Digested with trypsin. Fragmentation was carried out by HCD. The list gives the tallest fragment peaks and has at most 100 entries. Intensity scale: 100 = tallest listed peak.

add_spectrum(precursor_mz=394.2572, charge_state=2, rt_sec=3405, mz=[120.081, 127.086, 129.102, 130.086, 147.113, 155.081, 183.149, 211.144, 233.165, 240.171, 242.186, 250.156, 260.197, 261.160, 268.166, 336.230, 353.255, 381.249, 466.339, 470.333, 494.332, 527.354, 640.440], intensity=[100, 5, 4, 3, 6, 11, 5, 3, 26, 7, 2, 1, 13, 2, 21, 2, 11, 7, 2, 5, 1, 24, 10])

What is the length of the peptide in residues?
7 residues long.

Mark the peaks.
y1 +K 147.113, y2 +I 260.197, y4 +PI 470.333, y5 +G 527.354, y6 +L 640.440, b2 +FL 261.160, y1-H2O 129.102, y1-NH3 130.086, y2-H2O 242.186, a2 233.165, int(GP-CO) 127.086, int(GP) 155.081, int(PI-CO) 183.149, int(PI) 211.144, int(LGP) 268.166, int(LGPI) 381.249, imm. F 120.081

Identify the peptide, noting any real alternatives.
FLGPIIK, almost certain

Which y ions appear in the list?
y1, y2, y4, y5 and y6.